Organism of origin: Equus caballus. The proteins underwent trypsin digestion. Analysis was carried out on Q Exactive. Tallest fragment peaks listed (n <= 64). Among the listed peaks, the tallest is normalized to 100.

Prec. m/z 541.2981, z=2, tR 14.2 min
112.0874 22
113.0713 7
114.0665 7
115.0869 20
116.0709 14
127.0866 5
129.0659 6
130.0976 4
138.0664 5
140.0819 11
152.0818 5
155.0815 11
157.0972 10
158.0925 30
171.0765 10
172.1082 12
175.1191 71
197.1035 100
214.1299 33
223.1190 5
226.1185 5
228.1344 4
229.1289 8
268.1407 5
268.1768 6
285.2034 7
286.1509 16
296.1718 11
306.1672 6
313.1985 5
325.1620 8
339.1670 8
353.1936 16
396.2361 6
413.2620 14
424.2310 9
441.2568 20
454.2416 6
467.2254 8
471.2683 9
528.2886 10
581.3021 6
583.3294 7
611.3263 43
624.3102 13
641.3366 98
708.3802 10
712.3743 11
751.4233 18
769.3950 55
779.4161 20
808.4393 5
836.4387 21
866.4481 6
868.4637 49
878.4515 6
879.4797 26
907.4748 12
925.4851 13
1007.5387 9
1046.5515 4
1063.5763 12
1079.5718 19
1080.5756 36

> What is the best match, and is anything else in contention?
#1 GRVGAP[+15.9949]GPAGAR - very likely

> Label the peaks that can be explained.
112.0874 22 imm R-NH3
113.0713 7 unknown
114.0665 7 unknown
115.0869 20 unknown
116.0709 14 unknown
127.0866 5 GP-CO internal
129.0659 6 GA internal
130.0976 4 unknown
138.0664 5 unknown
140.0819 11 unknown
152.0818 5 unknown
155.0815 11 GP internal
157.0972 10 VG internal
158.0925 30 y1-NH3
171.0765 10 P[+15.9949]G internal
172.1082 12 unknown
175.1191 71 y1
197.1035 100 b2-NH3
214.1299 33 b2
223.1190 5 unknown
226.1185 5 GPA internal
228.1344 4 VGA internal
229.1289 8 y2-NH3
268.1407 5 unknown
268.1768 6 unknown
285.2034 7 a3
286.1509 16 y3-NH3
296.1718 11 b3-NH3
306.1672 6 b7^2
313.1985 5 b3
325.1620 8 unknown
339.1670 8 AP[+15.9949]GP internal
353.1936 16 b4-NH3
396.2361 6 unknown
413.2620 14 a5
424.2310 9 b5-NH3
441.2568 20 b5
454.2416 6 b11^2
467.2254 8 P[+15.9949]GPAGA internal
471.2683 9 y5
528.2886 10 y6
581.3021 6 unknown
583.3294 7 a7
611.3263 43 b7
624.3102 13 y7-NH3
641.3366 98 y7
708.3802 10 b8
712.3743 11 y8
751.4233 18 a9
769.3950 55 y9
779.4161 20 b9
808.4393 5 a10
836.4387 21 b10
866.4481 6 unknown
868.4637 49 y10
878.4515 6 unknown
879.4797 26 a11
907.4748 12 b11
925.4851 13 unknown
1007.5387 9 y11-NH3
1046.5515 4 unknown
1063.5763 12 unknown
1079.5718 19 unknown
1080.5756 36 unknown